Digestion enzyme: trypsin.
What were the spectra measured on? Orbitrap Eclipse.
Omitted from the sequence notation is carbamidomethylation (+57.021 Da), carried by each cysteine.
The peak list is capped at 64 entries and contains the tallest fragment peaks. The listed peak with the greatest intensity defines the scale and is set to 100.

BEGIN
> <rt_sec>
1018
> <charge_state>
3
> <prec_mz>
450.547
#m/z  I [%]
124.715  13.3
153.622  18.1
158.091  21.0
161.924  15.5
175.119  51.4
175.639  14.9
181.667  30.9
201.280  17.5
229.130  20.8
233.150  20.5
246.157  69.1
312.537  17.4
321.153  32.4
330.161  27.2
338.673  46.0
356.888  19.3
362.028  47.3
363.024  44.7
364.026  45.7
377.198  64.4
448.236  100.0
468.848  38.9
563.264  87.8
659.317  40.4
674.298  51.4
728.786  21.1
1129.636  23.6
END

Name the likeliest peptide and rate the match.
KRGDSDQDAMAR
Conf.: 99%

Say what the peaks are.
448.236 y4+; 563.264 y5+; 246.157 y2+; 377.198 y3+; 175.119 y1+; 674.298 y6-NH3+; 659.317 b6+; 321.153 b6-H2O++; 330.161 b6++; 158.091 y1-NH3+; 229.130 b4++